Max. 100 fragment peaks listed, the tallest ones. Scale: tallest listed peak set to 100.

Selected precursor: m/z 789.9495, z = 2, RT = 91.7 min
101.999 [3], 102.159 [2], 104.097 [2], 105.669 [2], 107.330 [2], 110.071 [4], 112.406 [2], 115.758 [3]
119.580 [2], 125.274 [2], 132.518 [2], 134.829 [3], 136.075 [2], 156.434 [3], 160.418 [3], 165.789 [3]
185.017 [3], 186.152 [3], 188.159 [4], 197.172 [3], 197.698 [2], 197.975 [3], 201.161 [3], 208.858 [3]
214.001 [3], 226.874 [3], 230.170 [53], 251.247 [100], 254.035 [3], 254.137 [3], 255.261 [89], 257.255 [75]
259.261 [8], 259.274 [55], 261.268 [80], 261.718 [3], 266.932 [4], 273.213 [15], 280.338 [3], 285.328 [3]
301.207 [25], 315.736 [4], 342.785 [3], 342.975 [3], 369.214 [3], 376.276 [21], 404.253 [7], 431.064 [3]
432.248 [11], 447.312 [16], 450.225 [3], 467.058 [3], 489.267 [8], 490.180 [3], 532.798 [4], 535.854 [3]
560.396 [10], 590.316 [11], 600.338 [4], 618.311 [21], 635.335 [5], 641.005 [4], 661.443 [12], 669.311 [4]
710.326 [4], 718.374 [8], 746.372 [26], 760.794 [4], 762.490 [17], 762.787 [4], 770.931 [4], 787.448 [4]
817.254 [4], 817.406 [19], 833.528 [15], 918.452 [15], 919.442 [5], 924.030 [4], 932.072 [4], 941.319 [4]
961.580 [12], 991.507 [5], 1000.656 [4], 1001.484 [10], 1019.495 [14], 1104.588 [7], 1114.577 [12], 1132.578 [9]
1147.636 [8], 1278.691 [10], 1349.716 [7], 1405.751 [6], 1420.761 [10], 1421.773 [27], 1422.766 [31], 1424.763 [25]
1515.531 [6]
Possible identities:
  (tmt)-AMGEQATTLAK(tmt) 0.99
Molecular formula: C62[13C]8H121N15[15N]2O21S
Calculated monoisotopic mass: 1577.8853 Da
Precursor mass error: -0.5 ppm
Intensity explained: 35%
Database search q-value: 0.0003
Residues the ladder does not order: none
Matched peaks:
| m/z | ion |
|---|---|
| 230.170 | tag ion |
| 746.372 | b5 |
| 301.207 | b1 |
| 376.276 | y1 |
| 618.311 | b4 |
| 817.406 | b6 |
| 762.490 | y5 |
| 447.312 | y2 |
| 918.452 | b7 |
| 273.213 | a1 |
| 833.528 | y6 |
| 1019.495 | b8 |
| 661.443 | y4 |
| 961.580 | y7 |
| 1114.577 | b9-18 |
| 590.316 | a4 |
| 432.248 | b2 |
| 1278.691 | y10 |
| 1001.484 | b8-18 |
| 560.396 | y3 |
| 1132.578 | b9 |
| 489.267 | b3 |
| 718.374 | a5 |
| 1104.588 | a9 |
| 404.253 | a2 |
| 991.507 | a8 |

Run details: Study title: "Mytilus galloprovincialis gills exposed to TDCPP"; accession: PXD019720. Biological source: Mytilus galloprovincialis. Mediterranean mussels were exposed for 7 and 28 days to seawater (control), an acetone solvent control, or 10 µg/L of the flame retardant TDCPP, and their gill proteomes were compared. Gill protein pools from the six treatments were labelled with TMT 6-plex, with one pool per treatment in each of three multiplexed experiments. Each experiment was split into eight high-pH reversed-phase fractions. Digestion was done with trypsin. These spectra were measured on LTQ Orbitrap Elite.